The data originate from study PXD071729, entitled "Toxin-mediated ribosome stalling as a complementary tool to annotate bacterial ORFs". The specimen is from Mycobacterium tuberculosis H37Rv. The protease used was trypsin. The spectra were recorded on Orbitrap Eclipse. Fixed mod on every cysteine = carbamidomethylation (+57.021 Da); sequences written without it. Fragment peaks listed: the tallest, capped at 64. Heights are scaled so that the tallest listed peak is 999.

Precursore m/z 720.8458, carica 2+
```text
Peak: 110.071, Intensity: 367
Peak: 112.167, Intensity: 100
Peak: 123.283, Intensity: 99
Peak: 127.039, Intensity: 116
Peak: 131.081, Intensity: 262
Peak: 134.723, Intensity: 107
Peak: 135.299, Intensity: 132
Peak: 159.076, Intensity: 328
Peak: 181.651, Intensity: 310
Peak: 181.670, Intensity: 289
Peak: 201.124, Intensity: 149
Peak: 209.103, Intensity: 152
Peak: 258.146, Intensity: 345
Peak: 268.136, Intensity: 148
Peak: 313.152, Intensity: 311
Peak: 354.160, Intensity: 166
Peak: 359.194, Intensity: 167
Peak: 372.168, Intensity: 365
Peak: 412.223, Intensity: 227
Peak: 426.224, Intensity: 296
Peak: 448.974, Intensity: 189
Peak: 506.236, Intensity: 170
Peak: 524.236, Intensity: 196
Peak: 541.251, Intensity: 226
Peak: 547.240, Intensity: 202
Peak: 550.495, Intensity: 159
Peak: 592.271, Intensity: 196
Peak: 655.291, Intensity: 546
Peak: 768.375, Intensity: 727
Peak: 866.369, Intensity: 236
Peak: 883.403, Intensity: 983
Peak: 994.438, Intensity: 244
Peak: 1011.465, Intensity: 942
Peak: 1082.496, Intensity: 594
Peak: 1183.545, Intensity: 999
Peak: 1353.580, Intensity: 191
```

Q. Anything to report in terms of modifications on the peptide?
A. Negative.

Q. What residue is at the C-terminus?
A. Arginine [R].

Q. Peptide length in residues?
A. Residues: 13.

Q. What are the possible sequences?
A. SAVTAQDINDNHR
Posterior probability: 99%

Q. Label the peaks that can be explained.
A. y10 1183.55, y7 883.40, y8 1011.47, y6 768.38, y9 1082.50, y5 655.29, immonium H 110.07, b3 258.15, b2 159.08, y3 426.22, a2 131.08, y8-NH3 994.44, y7-NH3 866.37, b5-H2O 412.22, y4 541.25, y10++ 592.27, y8++ 506.24, b4 359.19, internal VT 201.12